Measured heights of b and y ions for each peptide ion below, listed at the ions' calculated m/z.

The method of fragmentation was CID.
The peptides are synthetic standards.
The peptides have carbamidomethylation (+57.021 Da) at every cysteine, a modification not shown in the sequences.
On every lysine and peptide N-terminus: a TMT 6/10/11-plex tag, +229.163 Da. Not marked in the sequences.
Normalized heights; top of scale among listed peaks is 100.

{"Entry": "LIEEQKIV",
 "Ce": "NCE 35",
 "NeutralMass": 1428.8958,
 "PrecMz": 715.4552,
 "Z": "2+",
 "mass": [231.1703,343.2543,456.3383,585.3809,588.4282,600.3737,656.9156,842.4821,845.5294,974.5720,1087.6560],
 "h": [1,23,15,23,10,45,100,7,17,24,25],
 "ion": ["y2+","b1+","b2+","b3+","y3+","b6++","b7++","b5+","y5+","y6+","y7+"]}

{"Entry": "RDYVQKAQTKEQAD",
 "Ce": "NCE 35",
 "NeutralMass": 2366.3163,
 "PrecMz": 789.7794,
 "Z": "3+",
 "mass": [386.2713,501.2982,624.8769,660.3954,664.3616,724.4247,738.9247,763.4300,774.9485,819.4410,852.4882,891.4886,920.4886,934.0199,991.5334,1018.0988,1048.5472,1119.5844],
 "h": [14,29,19,14,14,24,24,10,14,10,10,5,14,100,38,10,48,14],
 "ion": ["b1+","b2+","b6++","b7++","b3+","b8++","y9++","b4+","b9++","y5+","y11++","b5+","y6+","y12++","y13++","b11++","y7+","y8+"]}

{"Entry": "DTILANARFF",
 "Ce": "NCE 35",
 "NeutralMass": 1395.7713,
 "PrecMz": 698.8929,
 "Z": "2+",
 "mass": [313.1547,345.1971,446.2448,469.2558,526.7980,540.2929,542.8193,559.3289,616.3535,654.3358,672.4130,725.3729,743.4501,838.4570,857.4930,928.5301,951.5411,1052.5887],
 "h": [6,14,10,3,2,3,100,25,39,7,21,14,18,24,15,12,14,30],
 "ion": ["y2+","b1+","b2+","y3+","y9++","y4+","b8++","b3+","b9++","y5+","b4+","y6+","b5+","y7+","b6+","b7+","y8+","y9+"]}

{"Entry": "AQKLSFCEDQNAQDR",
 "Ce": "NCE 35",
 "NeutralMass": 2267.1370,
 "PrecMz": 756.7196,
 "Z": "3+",
 "mass": [290.1459,301.2073,393.7655,418.2045,429.2659,450.3076,489.2416,493.8236,567.3578,568.2253,603.2845,647.3731,711.8944,731.3431,741.8175,769.4079,786.5238,833.4372,846.3701,890.4586,899.6078,920.4465,925.9772,975.4126,984.4758,986.6399,990.0065,1047.5199,1133.7083,1135.4432,1282.5117,1369.5437,1482.6278],
 "h": [1,3,11,2,4,12,5,19,16,3,5,15,28,43,5,100,3,18,11,26,4,6,16,15,8,3,8,47,2,10,7,7,2],
 "ion": ["y2+","b1+","b3++","y3+","b2+","b4++","y4+","b5++","b6++","y9++","y5+","b7++","b8++","y6+","y12++","b9++","b3+","b10++","y7+","b11++","b4+","y13++","b12++","y8+","y14++","b5+","b13++","b14++","b6+","y9+","y10+","y11+","y12+"]}

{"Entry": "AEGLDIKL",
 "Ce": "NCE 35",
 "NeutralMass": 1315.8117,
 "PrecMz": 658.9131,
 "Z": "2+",
 "mass": [301.2073,430.2499,487.2714,489.3598,593.3658,600.3555,602.4438,715.3824,717.4708,828.4664,830.5549,887.5764,1016.6190],
 "h": [7,16,6,14,42,7,100,72,10,8,3,19,9],
 "ion": ["b1+","b2+","b3+","y2+","b7++","b4+","y3+","b5+","y4+","b6+","y5+","y6+","y7+"]}

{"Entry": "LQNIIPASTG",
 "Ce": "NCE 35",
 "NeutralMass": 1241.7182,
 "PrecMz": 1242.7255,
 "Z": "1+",
 "mass": [471.3128,585.3558,698.4398,811.5239,908.5767,979.6138,1066.6458,1167.6935],
 "h": [6,45,60,100,2,9,8,7],
 "ion": ["b2+","b3+","b4+","b5+","b6+","b7+","b8+","b9+"]}

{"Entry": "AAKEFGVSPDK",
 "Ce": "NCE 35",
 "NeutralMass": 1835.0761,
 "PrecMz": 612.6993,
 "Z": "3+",
 "mass": [294.6814,301.2073,338.1974,365.2548,372.2444,376.2757,416.2423,429.7761,489.7765,491.3027,503.3103,531.8210,554.2978,581.3552,588.3555,624.8713,673.3976,675.3875,729.5023,730.9111,732.9268,768.4453,774.4559,831.4774,858.5449,978.5458,1005.6133,1062.6348,1107.5884,1161.7032,1248.7352],
 "h": [5,6,1,6,2,69,12,38,11,6,33,61,4,63,44,60,4,40,1,100,7,10,8,32,2,10,5,1,1,5,2],
 "ion": ["y3++","b1+","y4++","b3++","b2+","y1+","y6++","b4++","y7++","y2+","b5++","b6++","y8++","b7++","y3+","b8++","b9++","y4+","b3+","b10++","y9++","y10++","y5+","y6+","b4+","y7+","b5+","b6+","y8+","b7+","b8+"]}